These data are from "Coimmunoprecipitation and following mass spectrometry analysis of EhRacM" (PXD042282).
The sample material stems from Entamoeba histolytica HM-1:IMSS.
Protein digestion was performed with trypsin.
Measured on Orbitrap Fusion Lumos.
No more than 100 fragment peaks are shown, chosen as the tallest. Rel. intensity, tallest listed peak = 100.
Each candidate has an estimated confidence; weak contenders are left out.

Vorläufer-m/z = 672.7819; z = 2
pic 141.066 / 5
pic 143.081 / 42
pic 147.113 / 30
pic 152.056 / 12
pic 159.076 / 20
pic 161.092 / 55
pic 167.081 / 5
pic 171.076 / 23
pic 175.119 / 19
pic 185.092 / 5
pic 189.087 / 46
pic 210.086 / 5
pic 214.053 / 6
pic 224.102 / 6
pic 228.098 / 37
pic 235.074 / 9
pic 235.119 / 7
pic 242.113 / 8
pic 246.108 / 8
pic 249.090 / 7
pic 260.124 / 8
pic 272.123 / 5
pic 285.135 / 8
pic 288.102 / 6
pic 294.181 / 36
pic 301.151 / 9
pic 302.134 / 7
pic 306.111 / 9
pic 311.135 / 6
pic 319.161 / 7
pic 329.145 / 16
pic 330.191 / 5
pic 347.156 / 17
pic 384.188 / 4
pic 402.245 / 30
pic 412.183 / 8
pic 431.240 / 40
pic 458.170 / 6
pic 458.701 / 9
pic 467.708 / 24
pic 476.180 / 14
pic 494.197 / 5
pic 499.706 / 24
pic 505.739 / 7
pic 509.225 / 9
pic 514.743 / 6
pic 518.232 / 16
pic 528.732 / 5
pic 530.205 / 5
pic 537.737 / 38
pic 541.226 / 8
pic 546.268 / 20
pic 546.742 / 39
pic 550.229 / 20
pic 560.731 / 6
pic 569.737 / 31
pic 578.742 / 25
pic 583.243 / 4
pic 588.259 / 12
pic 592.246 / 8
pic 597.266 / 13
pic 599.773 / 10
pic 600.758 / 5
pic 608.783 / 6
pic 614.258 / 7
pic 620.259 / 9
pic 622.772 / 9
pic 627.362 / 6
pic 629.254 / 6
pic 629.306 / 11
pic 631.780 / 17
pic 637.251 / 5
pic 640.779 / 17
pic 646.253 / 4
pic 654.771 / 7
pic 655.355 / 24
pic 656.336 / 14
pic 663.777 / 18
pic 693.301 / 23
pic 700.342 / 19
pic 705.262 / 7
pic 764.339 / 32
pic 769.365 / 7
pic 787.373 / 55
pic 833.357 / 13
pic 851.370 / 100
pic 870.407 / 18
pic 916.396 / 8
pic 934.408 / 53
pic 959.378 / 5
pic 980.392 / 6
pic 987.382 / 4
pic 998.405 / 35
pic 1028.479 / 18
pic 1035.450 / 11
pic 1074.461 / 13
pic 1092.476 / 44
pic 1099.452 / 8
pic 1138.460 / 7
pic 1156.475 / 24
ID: STGTM(ox)SAM(ox)DHFK
Match confidence: 0.99
Modified residues: oxidation on M5 and oxidation on M8
Calculated monoisotopic mass: 1343.5486 Da
Mass error: +0.5 ppm
Share of listed intensity explained: 69%
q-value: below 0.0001
Observed mass: 1343.549 Da
Order not shown by the fragments: S1-T2
Peak annotations: 141.066 (int(TG-H2O)), 147.113 (y1+), 159.076 (int(TG)), 161.092 (a2+), 171.076 (b2-H2O+), 189.087 (b2+), 228.098 (b3-H2O+), 235.074 (int(M(ox)S)), 242.113 (int(TGT-H2O)), 246.108 (b3+), 249.090 (int(TM(ox))), 260.124 (int(TGT)), 285.135 (int(HF)), 288.102 (int(GTM(ox)-H2O)), 294.181 (y2+), 306.111 (int(GTM(ox))), 319.161 (a4+), 329.145 (b4-H2O+), 347.156 (b4+), 431.240 (y3+), 467.708 (y8-CH4SO++), 476.180 (b5-H2O+), 499.706 (y8++), 518.232 (y9-CH4SO++), 541.226 (y9-H2O++), 546.268 (y4+), 546.742 (y10-CH4SO++), 550.229 (y9++), 569.737 (y10-H2O++), 578.742 (y10++), 588.259 (b7-CH4SO+), 620.259 (y11-H2O++), 629.306 (y5-CH4SO+), 640.779 (precursor-CH4SO++), 663.777 (precursor-H2O++), 693.301 (y5+), 700.342 (y6-CH4SO+), 764.339 (y6+), 787.373 (y7-CH4SO+), 833.357 (y7-H2O+), 851.370 (y7+), 934.408 (y8-CH4SO+), 980.392 (y8-H2O+), 987.382 (b10-CH4SO+), 998.405 (y8+), 1035.450 (y9-CH4SO+), 1092.476 (y10-CH4SO+), 1099.452 (y9+), 1138.460 (y10-H2O+), 1156.475 (y10+)